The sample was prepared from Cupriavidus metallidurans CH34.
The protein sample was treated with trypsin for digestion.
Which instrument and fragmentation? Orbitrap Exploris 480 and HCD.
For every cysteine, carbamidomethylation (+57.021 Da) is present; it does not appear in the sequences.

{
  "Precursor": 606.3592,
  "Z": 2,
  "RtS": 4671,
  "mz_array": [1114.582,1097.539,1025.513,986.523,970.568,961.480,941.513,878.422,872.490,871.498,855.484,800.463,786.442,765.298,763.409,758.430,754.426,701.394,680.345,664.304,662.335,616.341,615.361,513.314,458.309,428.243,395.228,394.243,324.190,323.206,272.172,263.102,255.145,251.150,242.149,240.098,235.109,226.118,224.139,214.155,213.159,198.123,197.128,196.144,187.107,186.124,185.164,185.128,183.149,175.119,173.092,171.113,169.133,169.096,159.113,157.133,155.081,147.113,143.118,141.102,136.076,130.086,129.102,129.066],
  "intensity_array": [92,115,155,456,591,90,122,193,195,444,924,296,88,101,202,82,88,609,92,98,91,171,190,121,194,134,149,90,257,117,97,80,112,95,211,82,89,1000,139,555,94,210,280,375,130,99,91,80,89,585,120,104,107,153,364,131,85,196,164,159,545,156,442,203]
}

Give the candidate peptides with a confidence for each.
QIVAVGADALVR - confident, 99%

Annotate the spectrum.
175.12 (y1); 458.31 (y4); 701.39 (y7); 800.46 (y8); 871.50 (y9); 970.57 (y10); 242.15 (b2); 224.14 (b2-H2O); 323.21 (b3-H2O); 324.19 (b3-NH3); 394.24 (b4-H2O); 395.23 (b4-NH3); 214.16 (a2)

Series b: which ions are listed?
b2.

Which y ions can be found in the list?
y1, y4, y7, y8, y9 and y10.